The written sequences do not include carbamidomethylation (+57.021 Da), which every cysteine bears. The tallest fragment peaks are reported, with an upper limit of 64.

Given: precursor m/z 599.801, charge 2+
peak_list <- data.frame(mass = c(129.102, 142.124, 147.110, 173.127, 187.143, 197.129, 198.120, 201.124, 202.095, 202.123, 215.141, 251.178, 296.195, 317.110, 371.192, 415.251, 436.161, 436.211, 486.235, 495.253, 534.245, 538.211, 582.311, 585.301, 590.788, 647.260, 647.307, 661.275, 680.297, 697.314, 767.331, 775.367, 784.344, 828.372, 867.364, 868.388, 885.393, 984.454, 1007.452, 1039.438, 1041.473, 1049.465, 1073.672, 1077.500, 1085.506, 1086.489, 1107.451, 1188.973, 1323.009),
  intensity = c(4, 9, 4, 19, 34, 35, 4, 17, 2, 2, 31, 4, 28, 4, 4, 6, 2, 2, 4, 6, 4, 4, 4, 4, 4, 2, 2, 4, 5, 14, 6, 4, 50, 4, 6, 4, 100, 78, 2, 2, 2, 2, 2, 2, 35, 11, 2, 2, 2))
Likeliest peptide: ITVTSDSNFSK
Estimated probability: 99%
Modifications: none; Bonds covered: 7 of 10; Order not shown by the fragments: D6-S7, N8-S10
Labelled peaks: 147.110 = y1 | 495.253 = y4 | 697.314 = y6 | 784.344 = y7 | 885.393 = y8 | 984.454 = y9 | 1085.506 = y10 | 215.141 = b2 | 415.251 = b4 | 129.102 = y1-H2O | 680.297 = y6-NH3 | 534.245 = y10-H2O++ | 197.129 = b2-H2O | 296.195 = b3-H2O | 187.143 = a2 | 590.788 = precursor-H2O++ | 173.127 = int(TV-CO) | 201.124 = int(TV) | 317.110 = int(DSN)

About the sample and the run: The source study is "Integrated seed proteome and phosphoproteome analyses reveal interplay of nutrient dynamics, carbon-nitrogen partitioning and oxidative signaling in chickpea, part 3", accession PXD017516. The sample derives from Cicer arietinum. Protein digestion was performed with trypsin. Mass spectrometer used: TripleTOF 6600.